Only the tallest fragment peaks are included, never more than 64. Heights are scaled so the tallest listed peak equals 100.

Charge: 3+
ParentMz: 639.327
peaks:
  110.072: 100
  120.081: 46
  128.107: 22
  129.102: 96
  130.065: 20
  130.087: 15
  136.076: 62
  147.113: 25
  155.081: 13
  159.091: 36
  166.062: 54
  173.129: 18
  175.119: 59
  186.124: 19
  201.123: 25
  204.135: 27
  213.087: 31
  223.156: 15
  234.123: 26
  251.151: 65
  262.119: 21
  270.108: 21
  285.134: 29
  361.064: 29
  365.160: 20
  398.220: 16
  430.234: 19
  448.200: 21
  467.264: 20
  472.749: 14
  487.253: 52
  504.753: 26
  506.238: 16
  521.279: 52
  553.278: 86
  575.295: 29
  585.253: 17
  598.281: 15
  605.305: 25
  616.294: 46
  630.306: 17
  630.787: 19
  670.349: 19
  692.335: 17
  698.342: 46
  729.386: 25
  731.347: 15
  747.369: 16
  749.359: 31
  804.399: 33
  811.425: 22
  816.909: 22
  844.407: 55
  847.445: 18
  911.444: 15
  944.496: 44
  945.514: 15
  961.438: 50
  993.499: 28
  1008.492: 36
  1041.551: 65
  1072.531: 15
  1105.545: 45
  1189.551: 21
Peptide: IHFNWLPPSGKPM(+15.99)GYR
ID confidence: 99%
Mods: oxidation on M13 | Chemical formula: C90H130N24O21S | Calculated mass: 1914.9563 Da | Matched intensity: 47% | Cleavages seen: 8 of 15 | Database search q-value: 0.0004
Ions assigned: 110.07 -> imm. H; 553.28 -> y10^2+; 251.15 -> b2; 1041.55 -> y10-CH4SO; 136.08 -> imm. Y; 175.12 -> y1; 521.28 -> y10-CH4SO^2+; 698.34 -> b5; 120.08 -> imm. F; 1105.55 -> y10; 944.50 -> y9-CH4SO; 1008.49 -> y9; 159.09 -> imm. W; 575.30 -> b10^2+; 504.75 -> y9^2+; 811.43 -> b6; 448.20 -> int. FNW; 467.26 -> int. PPSGK; 670.35 -> a5; 847.45 -> y8-CH4SO; 398.22 -> b3; 911.44 -> y8; 223.16 -> a2; 472.75 -> y9-CH4SO^2+

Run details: Sample source (organism): Homo sapiens. The study asks how the expression level of the dominant keratin 14 R125P mutation, which causes epidermolysis bullosa simplex, reshapes the adhesome and matrisome. Integrin adhesion complexes were isolated from isogenic human keratinocyte lines expressing defined ratios of wild-type and mutant K14 and quantified by label-free spectral-count proteomics. The sample: material: integrin adhesion complexes from keratinocytes; time: 72 h culture; extract: DTBP-crosslinked integrin adhesion complex isolation, in-gel trypsin digestion. Enzymatic digestion was performed using trypsin. Instrument of acquisition: Q Exactive HF.